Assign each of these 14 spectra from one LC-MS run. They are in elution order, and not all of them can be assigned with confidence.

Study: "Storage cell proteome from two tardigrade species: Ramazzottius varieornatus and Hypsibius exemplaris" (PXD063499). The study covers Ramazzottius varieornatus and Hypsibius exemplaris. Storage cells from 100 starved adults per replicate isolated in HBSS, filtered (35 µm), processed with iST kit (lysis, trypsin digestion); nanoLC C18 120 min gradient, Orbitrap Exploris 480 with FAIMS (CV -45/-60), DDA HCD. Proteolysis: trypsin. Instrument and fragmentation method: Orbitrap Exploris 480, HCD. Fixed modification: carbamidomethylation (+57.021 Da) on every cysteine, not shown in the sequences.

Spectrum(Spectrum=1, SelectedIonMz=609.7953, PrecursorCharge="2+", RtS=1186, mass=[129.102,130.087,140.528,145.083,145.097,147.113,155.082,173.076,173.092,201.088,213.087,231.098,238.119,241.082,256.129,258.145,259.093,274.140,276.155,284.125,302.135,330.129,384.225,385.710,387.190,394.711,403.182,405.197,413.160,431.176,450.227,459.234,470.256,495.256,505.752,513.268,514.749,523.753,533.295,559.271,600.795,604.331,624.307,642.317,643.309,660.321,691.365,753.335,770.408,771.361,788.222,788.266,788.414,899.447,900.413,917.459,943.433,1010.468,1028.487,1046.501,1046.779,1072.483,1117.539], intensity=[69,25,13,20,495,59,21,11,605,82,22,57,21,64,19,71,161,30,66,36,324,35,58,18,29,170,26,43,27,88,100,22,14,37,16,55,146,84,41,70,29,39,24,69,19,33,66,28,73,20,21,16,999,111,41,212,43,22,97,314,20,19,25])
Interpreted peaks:
147.11 → y1
276.16 → y2
405.20 → y3
533.30 → y4
604.33 → y5
691.37 → y6
788.41 → y7
394.71 → y7 2+
917.46 → y8
459.23 → y8 2+
1046.50 → y9
523.75 → y9 2+
1117.54 → y10
559.27 → y10 2+
173.09 → b2
302.14 → b3
431.18 → b4
943.43 → b9
1072.48 → b10
129.10 → y1-H2O
130.09 → y1-NH3
258.15 → y2-H2O
387.19 → y3-H2O
770.41 → y7-H2O
385.71 → y7-H2O 2+
899.45 → y8-H2O
450.23 → y8-H2O 2+
1028.49 → y9-H2O
514.75 → y9-H2O 2+
155.08 → b2-H2O
284.13 → b3-H2O
145.10 → a2
274.14 → a3
403.18 → a4
600.80 → precursor-H2O 2+
201.09 → internal-AE
231.10 → internal-EE-CO
238.12 → internal-PSA-H2O
241.08 → internal-EE-H2O
256.13 → internal-PSA
259.09 → internal-EE
330.13 → internal-AEE
384.23 → internal-PSAK
513.27 → internal-PSAKE
Candidate peptides:
1. TAEEPSAKEEK (99%)
Bonds covered: 10 of 10
Protein match: Reelin domain-containing protein (RvY_09979, A0A1D1VB89)
Protein positions: 290-300
Peptide ends: one end was not made by the enzyme
Residues the ladder does not order: none

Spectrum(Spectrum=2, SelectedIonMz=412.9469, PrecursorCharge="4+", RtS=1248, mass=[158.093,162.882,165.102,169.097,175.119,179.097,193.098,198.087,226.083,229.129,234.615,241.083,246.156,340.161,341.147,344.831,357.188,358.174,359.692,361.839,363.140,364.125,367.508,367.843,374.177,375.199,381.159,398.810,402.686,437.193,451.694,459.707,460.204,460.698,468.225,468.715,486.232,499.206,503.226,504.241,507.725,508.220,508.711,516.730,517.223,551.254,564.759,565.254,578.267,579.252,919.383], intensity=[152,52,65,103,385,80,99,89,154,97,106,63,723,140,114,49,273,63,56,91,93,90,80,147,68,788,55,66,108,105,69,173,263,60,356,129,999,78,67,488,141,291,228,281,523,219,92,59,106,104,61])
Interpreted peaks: nothing assigned
Candidate peptides: unidentified

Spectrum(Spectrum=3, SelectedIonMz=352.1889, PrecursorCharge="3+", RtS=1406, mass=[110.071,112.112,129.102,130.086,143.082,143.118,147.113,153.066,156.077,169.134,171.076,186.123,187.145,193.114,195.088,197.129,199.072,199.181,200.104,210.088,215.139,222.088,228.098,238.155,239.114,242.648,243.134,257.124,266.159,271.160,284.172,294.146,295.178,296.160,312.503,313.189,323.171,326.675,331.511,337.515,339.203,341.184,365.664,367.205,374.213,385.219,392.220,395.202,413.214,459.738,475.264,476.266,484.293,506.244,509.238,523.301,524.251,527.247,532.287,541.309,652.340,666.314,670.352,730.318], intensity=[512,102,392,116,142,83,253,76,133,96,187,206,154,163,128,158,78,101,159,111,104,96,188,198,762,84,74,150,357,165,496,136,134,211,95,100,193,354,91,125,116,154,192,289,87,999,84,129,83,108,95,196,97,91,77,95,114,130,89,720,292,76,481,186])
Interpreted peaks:
147.11 → y1
284.17 → y2
385.22 → y3
193.11 → y3 2+
484.29 → y4
242.65 → y4 2+
541.31 → y5
271.16 → y5 2+
392.22 → y7 2+
171.08 → b2
129.10 → y1-H2O
130.09 → y1-NH3
266.16 → y2-H2O
523.30 → y5-H2O
326.68 → y6-H2O 2+
153.07 → b2-H2O
143.08 → a2
187.15 → internal-TL-CO
197.13 → internal-TL-H2O
215.14 → internal-TL
239.11 → internal-TH
243.13 → internal-LE
395.20 → internal-GVTH
110.07 → imm(H)
Candidate peptides:
1. T[-18.0106]STLEGVTHK (55%)
2. TS[-18.0106]TLEGVTHK (25%)
3. something else (20%)
Protein match: SAHS8 (RvY_02430-1, A0A1D1UJQ1)
Protein positions: 157-166

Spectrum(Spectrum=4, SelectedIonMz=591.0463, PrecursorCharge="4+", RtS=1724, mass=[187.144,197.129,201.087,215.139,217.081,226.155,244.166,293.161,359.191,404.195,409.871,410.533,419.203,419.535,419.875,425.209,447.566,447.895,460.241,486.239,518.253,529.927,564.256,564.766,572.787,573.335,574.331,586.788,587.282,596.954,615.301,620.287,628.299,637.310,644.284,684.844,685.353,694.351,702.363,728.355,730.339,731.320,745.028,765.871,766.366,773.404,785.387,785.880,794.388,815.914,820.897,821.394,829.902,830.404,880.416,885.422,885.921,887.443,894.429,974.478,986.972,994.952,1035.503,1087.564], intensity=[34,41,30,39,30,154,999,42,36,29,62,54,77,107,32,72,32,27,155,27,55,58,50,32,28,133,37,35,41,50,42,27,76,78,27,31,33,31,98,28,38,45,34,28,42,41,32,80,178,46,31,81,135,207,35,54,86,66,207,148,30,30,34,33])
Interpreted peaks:
244.17 → y2
359.19 → y3
460.24 → y4
573.34 → y5
702.36 → y6
773.40 → y7
887.44 → y9
974.48 → y10
1087.56 → y11
226.16 → b2
1035.50 → b9
518.25 → b9 2+
586.79 → b10 2+
637.31 → b11 2+
425.21 → b11 3+
765.87 → b14 2+
794.39 → b15 2+
529.93 → b15 3+
829.90 → b16 2+
894.43 → b17 2+
685.35 → y6-NH3
628.30 → b11-H2O 2+
684.84 → b12-H2O 2+
728.36 → b13-H2O 2+
785.39 → b15-H2O 2+
785.88 → b15-NH3 2+
820.90 → b16-H2O 2+
821.39 → b16-NH3 2+
885.42 → b17-H2O 2+
885.92 → b17-NH3 2+
187.14 → internal-TI-CO
197.13 → internal-TI-H2O
201.09 → internal-AE
215.14 → internal-TI
217.08 → internal-TD
766.37 → b14 2+ iso1
830.40 → b16 2+ iso1
Candidate peptides:
1. KPYSHGVEHHTISGGAEITDPK selected as M+1 (99%)
Bonds covered: 13 of 21
Protein match: Uncharacterized protein (RvY_04858-1, A0A1D1UT19)
Protein positions: 146-167
Residues the ladder does not order: K1-P2, Y3-H9, P21-K22

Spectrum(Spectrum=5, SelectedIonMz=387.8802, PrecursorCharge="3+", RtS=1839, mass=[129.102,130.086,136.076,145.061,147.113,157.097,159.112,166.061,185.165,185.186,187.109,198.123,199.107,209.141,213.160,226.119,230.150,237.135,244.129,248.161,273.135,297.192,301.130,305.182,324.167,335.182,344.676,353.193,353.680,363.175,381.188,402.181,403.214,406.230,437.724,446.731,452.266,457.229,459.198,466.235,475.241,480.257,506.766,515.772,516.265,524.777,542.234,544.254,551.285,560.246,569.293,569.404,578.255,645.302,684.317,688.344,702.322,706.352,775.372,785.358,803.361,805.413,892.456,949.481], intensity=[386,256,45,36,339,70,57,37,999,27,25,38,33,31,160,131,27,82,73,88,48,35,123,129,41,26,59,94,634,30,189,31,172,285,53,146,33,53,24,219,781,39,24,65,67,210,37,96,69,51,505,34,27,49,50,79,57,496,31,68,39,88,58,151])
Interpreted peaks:
147.11 → y1
248.16 → y2
305.18 → y3
406.23 → y4
569.29 → y5
706.35 → y6
353.68 → y6 2+
805.41 → y7
403.21 → y7 2+
892.46 → y8
446.73 → y8 2+
949.48 → y9
475.24 → y9 2+
524.78 → y10 2+
213.16 → b2
129.10 → y1-H2O
130.09 → y1-NH3
230.15 → y2-H2O
551.29 → y5-H2O
688.34 → y6-H2O
344.68 → y6-H2O 2+
437.72 → y8-H2O 2+
466.24 → y9-H2O 2+
515.77 → y10-H2O 2+
516.27 → y10-NH3 2+
185.17 → a2
145.06 → internal-GS
157.10 → internal-VG
159.11 → internal-SV-CO
187.11 → internal-SV
209.14 → internal-VH-CO
226.12 → internal-VGS-H2O
237.14 → internal-VH
244.13 → internal-VGS
273.14 → internal-HY-CO
301.13 → internal-HY
324.17 → internal-SVH
381.19 → internal-GSVH
459.20 → internal-HYTG
136.08 → imm(Y)
Candidate peptides:
1. LVGSVHYTGTK (99%)
Bonds covered: 10 of 10
Protein match: Secretory-abundant heat soluble protein 2 (SAHS2, J7MAN2)
Protein positions: 126-136
Peptide ends: one end was not made by the enzyme
Residues the ladder does not order: none

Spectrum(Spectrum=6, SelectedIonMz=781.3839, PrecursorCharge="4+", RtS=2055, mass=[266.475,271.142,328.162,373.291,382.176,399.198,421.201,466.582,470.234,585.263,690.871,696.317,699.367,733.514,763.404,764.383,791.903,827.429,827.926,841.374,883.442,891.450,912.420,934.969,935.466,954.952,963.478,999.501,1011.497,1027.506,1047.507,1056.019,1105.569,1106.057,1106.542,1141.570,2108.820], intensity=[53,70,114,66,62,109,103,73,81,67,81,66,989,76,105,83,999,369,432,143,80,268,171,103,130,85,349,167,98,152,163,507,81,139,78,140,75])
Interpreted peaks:
699.37 → y13 2+
466.58 → y13 3+
763.40 → y14 2+
791.90 → y15 2+
827.43 → y16 2+
891.45 → y17 2+
934.97 → y18 2+
963.48 → y19 2+
1027.51 → y21 2+
1056.02 → y22 2+
1105.57 → y23 2+
328.16 → b3
399.20 → b4
470.23 → b5
585.26 → b6
841.37 → b8
912.42 → b9
1011.50 → b10
954.95 → y19-NH3 2+
1047.51 → y22-NH3 2+
382.18 → b4-NH3
271.14 → internal-QAA
827.93 → y16 2+ iso1
935.47 → y18 2+ iso1
Candidate peptides:
1. AQQAADQQAVGGAGSQAGQPTAQQRPQASASR selected as M+1 (90%)
Bonds covered: 15 of 31
Protein match: Chitin-binding type-2 domain-containing protein (RvY_07189-1, A0A1D1V9R7)
Protein positions: 155-186
Residues the ladder does not order: A1-Q3, G12-A13, P20-R32

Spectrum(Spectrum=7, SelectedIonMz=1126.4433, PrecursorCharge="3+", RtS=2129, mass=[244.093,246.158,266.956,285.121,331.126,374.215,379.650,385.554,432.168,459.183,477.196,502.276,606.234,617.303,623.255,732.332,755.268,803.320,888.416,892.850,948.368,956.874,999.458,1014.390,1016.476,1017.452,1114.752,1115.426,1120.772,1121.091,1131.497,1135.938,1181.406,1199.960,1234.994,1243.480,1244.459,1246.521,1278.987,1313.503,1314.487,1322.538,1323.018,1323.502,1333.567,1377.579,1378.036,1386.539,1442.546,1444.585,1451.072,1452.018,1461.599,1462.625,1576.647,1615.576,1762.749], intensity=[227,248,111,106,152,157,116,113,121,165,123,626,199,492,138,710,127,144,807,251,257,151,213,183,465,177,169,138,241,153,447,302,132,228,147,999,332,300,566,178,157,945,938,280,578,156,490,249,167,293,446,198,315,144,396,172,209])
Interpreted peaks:
246.16 → y2
374.22 → y3
502.28 → y4
617.30 → y5
732.33 → y6
888.42 → y8
1016.48 → y9
1131.50 → y10
1246.52 → y11
1333.57 → y12
1461.60 → y13
1576.65 → y14
892.85 → y16 2+
956.87 → y17 2+
1014.39 → y18 2+
1135.94 → y20 2+
1199.96 → y21 2+
1243.48 → y22 2+
1278.99 → y23 2+
1322.54 → y24 2+
1386.54 → y25 2+
1451.07 → y26 2+
477.20 → b5
606.23 → b6
999.46 → y9-NH3
1444.59 → y13-NH3
948.37 → y17-NH3 2+
1313.50 → y24-H2O 2+
1378.04 → y25-NH3 2+
1442.55 → y26-NH3 2+
244.09 → b3-H2O
331.13 → b4-H2O
459.18 → b5-H2O
803.32 → b8-H2O
1120.77 → precursor-NH3 3+
Candidate peptides:
1. SSSSQEQSASQDQDQGEDQSDDQGVDDQQAR + a sodium ion in place of a proton (+21.982 Da) (site open) (90%)
Protein match: UPAR/Ly6 domain-containing protein (RvY_17108-1, A0A1D1W1V6)
Protein positions: 427-457

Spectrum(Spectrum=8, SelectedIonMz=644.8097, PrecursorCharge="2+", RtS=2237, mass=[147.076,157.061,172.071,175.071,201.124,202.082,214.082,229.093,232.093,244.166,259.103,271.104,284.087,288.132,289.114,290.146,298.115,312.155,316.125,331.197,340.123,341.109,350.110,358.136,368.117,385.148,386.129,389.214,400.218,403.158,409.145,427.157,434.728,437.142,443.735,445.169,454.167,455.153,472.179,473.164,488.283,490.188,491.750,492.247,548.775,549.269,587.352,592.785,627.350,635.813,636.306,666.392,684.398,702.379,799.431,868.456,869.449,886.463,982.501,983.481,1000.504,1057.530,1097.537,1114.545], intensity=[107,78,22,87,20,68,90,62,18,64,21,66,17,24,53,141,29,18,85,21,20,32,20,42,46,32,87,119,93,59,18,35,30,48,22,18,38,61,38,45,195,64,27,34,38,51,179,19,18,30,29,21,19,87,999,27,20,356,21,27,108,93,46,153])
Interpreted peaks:
290.15 → y2
389.21 → y3
488.28 → y4
587.35 → y5
702.38 → y6
799.43 → y7
400.22 → y7 2+
886.46 → y8
443.74 → y8 2+
1000.50 → y9
1057.53 → y10
1114.55 → y11
175.07 → b2
232.09 → b3
289.11 → b4
403.16 → b5
490.19 → b6
868.46 → y8-H2O
434.73 → y8-H2O 2+
982.50 → y9-H2O
983.48 → y9-NH3
491.75 → y9-H2O 2+
492.25 → y9-NH3 2+
548.78 → y11-H2O 2+
549.27 → y11-NH3 2+
592.79 → y12-NH3 2+
157.06 → b2-H2O
214.08 → b3-H2O
271.10 → b4-H2O
385.15 → b5-H2O
386.13 → b5-NH3
472.18 → b6-H2O
473.16 → b6-NH3
147.08 → a2
172.07 → internal-GN
202.08 → internal-NS
229.09 → internal-GGN
259.10 → internal-GNS
312.16 → internal-PDV
316.13 → internal-SGGN
666.39 → internal-PDVVVR
Candidate peptides:
1. SSGGNSPDVVVRD (99%)
Bonds covered: 10 of 12
Protein match: Metalloendopeptidase (RvY_04440-1, A0A1D1UYF1)
Protein positions: 21-33
Peptide ends: one end was not made by the enzyme
Residues the ladder does not order: R12-D13

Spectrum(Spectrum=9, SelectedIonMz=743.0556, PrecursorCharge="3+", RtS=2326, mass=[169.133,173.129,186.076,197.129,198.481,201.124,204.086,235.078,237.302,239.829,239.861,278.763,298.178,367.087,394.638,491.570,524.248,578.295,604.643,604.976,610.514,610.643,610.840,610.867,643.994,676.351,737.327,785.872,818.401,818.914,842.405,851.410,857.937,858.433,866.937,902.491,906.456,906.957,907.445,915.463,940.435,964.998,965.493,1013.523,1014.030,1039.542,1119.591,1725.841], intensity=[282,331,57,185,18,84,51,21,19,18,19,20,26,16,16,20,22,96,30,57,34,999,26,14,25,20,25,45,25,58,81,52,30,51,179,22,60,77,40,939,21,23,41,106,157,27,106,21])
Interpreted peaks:
902.49 → y7
866.94 → y15 2+
915.46 → y16 2+
965.00 → y17 2+
1013.52 → y18 2+
201.12 → b2
298.18 → b3
857.94 → y15-H2O 2+
906.46 → y16-H2O 2+
906.96 → y16-NH3 2+
173.13 → a2
169.13 → internal-VP-CO
197.13 → internal-VP
858.43 → y15-H2O 2+ iso1
965.49 → y17 2+ iso1
1014.03 → y18 2+ iso1
Candidate peptides:
1. TVPVPPGSHSEVHEEREVIK selected as M+1 (90%)
Bonds covered: 5 of 19
Protein match: Cytosolic-abundant heat soluble protein 3 (CAHS3, J7M3T1)
Protein positions: 53-72
Residues the ladder does not order: T1-V2, P6-H13, E14-K20

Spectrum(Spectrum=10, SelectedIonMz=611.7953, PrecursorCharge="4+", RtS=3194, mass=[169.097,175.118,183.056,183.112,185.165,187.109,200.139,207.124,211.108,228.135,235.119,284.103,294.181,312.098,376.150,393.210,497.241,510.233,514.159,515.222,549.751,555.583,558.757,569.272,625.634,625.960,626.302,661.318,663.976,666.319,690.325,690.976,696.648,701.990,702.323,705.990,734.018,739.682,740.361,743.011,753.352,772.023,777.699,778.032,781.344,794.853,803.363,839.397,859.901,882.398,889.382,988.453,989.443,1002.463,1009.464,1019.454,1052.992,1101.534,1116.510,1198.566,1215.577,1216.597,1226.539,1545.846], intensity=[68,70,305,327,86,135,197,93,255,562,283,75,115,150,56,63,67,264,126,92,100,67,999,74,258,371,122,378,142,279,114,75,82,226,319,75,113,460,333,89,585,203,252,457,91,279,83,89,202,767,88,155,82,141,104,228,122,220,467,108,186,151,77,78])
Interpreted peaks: nothing assigned
Candidate peptides: unassigned

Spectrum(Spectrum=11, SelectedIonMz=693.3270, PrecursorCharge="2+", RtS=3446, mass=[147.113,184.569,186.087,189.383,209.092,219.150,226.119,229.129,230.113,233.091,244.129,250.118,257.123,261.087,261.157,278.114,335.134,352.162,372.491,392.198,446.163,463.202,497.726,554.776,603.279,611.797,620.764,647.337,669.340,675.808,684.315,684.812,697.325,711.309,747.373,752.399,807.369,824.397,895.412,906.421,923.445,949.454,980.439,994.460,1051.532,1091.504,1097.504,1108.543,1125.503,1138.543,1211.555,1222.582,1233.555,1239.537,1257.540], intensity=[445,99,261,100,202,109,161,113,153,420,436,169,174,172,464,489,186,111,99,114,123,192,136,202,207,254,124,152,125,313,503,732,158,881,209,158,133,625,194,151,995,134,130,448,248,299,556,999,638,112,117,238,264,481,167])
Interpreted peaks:
147.11 → y1
261.16 → y2
392.20 → y3
711.31 → y6
824.40 → y7
1051.53 → y9
1108.54 → y10
554.78 → y10 2+
1222.58 → y11
611.80 → y11 2+
278.11 → b2
335.13 → b3
463.20 → b4
994.46 → b9
1125.50 → b10
1239.54 → b11
244.13 → y2-NH3
807.37 → y7-NH3
906.42 → y8-NH3
1091.50 → y10-NH3
603.28 → y11-NH3 2+
261.09 → b2-NH3
446.16 → b4-NH3
250.12 → a2
1097.50 → a10
1211.56 → a11
684.32 → precursor-H2O 2+
684.81 → precursor-NH3 2+
186.09 → internal-GQ
Candidate peptides:
1. YNGQVLPEAMNK, carrying a sodium ion in place of a proton (+21.982 Da) at an undetermined site (90%)
Protein match: Vitellogenin (RvY_01073-1, A0A1D1UL42)
Protein positions: 1652-1663

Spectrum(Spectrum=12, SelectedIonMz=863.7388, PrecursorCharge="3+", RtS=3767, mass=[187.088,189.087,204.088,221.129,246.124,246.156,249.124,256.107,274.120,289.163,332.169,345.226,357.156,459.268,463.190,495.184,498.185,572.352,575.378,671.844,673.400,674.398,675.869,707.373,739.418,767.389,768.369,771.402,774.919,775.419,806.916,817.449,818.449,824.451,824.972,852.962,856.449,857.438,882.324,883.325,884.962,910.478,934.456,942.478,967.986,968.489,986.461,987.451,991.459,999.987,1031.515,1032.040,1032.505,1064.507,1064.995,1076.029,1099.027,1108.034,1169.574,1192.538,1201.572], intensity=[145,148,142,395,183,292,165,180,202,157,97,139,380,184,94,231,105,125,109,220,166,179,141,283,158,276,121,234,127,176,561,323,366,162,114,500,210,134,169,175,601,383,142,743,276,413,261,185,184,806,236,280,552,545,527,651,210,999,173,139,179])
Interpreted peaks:
671.84 → y12 2+
707.37 → y13 2+
771.40 → y14 2+
806.92 → y15 2+
856.45 → y16 2+
884.96 → y17 2+
942.48 → y18 2+
999.99 → y19 2+
1064.51 → y20 2+
1108.03 → y21 2+
189.09 → b2
739.42 → y7-H2O
774.92 → y15-CH4SO 2+
824.45 → y16-CH4SO 2+
852.96 → y17-CH4SO 2+
910.48 → y18-CH4SO 2+
967.99 → y19-CH4SO 2+
991.46 → y19-NH3 2+
1032.51 → y20-CH4SO 2+
1076.03 → y21-CH4SO 2+
1099.03 → y21-H2O 2+
1192.54 → y22-NH3 2+
357.16 → b3-H2O
775.42 → y15-CH4SO 2+ iso1
968.49 → y19-CH4SO 2+ iso1
Candidate peptides:
1. TSWSEDN[+0.9840]GVAQAGM[+15.9949]RPQPLAATER (85%)
2. something else (15%)
Bonds covered: 11 of 23
Protein match: Uncharacterized protein (RvY_02388-1, A0A1D1UMW5)
Protein positions: 330-353
Residues the ladder does not order: T1-S2, G13-R24

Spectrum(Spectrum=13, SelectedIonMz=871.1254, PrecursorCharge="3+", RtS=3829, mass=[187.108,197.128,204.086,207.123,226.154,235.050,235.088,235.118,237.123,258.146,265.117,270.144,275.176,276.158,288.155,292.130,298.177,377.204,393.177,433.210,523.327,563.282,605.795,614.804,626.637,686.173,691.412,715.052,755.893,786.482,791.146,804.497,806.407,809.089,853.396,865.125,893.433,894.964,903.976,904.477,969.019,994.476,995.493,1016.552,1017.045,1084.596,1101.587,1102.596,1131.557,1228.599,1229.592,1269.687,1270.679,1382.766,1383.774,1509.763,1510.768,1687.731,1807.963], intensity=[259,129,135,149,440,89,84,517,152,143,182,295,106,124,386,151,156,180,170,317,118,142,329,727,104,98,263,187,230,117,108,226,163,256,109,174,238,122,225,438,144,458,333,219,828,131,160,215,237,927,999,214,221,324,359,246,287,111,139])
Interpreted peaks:
276.16 → y2
377.20 → y3
563.28 → y4
893.43 → y7
994.48 → y8
1131.56 → y9
1228.60 → y10
614.80 → y10 2+
1509.76 → y13
903.98 → y16 2+
1016.55 → y18 2+
187.11 → b2
288.16 → b3
1101.59 → b10
1269.69 → b12
1382.77 → b13
258.15 → y2-H2O
605.80 → y10-H2O 2+
894.96 → y16-H2O 2+
270.14 → b3-H2O
433.21 → b4-H2O
865.13 → precursor-NH3 3+
197.13 → internal-PV
207.12 → internal-PH-CO
226.15 → internal-PK
235.12 → internal-PH
237.12 → internal-TY-CO
265.12 → internal-TY
292.13 → internal-YQ
298.18 → internal-PVT
393.18 → internal-TYQ
523.33 → internal-PKPVT
904.48 → y16 2+ iso1
1017.05 → y18 2+ iso1
1102.60 → b10 iso1
1229.59 → y10 iso1
1270.68 → b12 iso1
1383.77 → b13 iso1
1510.77 → y13 iso1
Candidate peptides:
1. SVTYQPKPVTPALPHTTTQWTEK selected as M+1 (99%)
Bonds covered: 13 of 22
Protein match: Vitellogenin (RvY_01073-1, A0A1D1UL42)
Protein positions: 1093-1115
Residues the ladder does not order: S1-V2, Y4-Q5, P6-K7, P8-T10, P11-A12, T17-Q19, E22-K23

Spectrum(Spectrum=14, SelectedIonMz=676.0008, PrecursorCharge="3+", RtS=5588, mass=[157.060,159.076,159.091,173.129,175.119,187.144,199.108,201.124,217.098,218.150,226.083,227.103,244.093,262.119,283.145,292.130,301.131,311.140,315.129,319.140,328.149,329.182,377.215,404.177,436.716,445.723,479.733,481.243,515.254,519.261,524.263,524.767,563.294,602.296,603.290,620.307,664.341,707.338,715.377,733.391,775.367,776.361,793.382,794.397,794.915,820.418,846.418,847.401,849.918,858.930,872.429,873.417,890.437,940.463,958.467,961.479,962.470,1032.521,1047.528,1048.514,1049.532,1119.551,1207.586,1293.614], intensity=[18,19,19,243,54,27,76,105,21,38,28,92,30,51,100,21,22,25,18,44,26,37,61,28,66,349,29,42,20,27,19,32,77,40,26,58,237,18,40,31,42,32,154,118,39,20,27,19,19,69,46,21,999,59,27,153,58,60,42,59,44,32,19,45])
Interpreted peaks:
175.12 → y1
377.22 → y3
563.29 → y4
664.34 → y5
793.38 → y6
890.44 → y7
445.72 → y7 2+
961.48 → y8
481.24 → y8 2+
1032.52 → y9
1119.55 → y10
1293.61 → y12
201.12 → b2
329.18 → b3
519.26 → b4
620.31 → b5
733.39 → b6
820.42 → b7
775.37 → y6-H2O
776.36 → y6-NH3
872.43 → y7-H2O
873.42 → y7-NH3
436.72 → y7-H2O 2+
602.30 → b5-H2O
715.38 → b6-H2O
1047.53 → b10-H2O
1048.51 → b10-NH3
173.13 → a2
159.08 → internal-SA
199.11 → internal-PE-CO
227.10 → internal-PE
292.13 → internal-W[+3.9949]T
319.14 → internal-QW[+3.9949]
328.15 → internal-PET
159.09 → imm(W)
Candidate peptides:
1. SLQW[+3.9949]TISSSAAPETWTTR (90%)
Bonds covered: 15 of 17
Protein match: Vitellogenin (RvY_01073-1, A0A1D1UL42)
Protein positions: 1289-1306
Residues the ladder does not order: S1-L2